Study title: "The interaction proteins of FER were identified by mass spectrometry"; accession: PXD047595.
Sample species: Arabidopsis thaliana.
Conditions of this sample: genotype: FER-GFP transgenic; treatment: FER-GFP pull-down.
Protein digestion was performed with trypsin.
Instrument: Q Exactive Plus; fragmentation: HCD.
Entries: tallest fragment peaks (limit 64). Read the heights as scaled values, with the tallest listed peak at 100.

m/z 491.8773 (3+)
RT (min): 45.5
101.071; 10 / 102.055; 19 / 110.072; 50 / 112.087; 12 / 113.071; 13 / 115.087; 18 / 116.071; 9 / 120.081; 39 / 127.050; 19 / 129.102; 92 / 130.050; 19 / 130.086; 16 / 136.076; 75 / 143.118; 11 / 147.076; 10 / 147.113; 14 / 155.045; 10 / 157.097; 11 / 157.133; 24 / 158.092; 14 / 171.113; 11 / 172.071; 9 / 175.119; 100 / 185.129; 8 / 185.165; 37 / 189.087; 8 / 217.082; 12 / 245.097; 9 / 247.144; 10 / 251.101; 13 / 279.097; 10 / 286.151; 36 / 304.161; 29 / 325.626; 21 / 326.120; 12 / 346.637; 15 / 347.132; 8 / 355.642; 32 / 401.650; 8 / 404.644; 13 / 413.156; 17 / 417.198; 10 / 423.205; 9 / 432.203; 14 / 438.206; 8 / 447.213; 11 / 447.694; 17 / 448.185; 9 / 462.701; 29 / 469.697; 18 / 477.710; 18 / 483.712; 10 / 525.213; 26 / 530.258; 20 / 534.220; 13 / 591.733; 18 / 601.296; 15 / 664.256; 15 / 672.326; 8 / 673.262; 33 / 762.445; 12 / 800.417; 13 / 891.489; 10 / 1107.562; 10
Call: KYDEIDAAPEER with a calcium ion in place of two protons (+37.947 Da); the site is not settled - high
Measured neutral mass: 1472.610 Da
Peak identities:
y1 +R: 175.119
y2 +E: 304.161
y4 +PE: 530.258
y5 +A: 601.296
y6 +A: 672.326
y7++ +D(ca): 413.156
y8++ +I: 469.697
y9++ +E: 534.220
y10++ +D: 591.733
y11++ +Y: 673.262
b6++: 401.650
y1-NH3: 158.092
y2-H2O: 286.151
y7-NH3++: 404.644
y9-H2O++: 525.213
y11-H2O++: 664.256
imm. E: 102.055
imm. R-NH3: 112.087
imm. Y: 136.076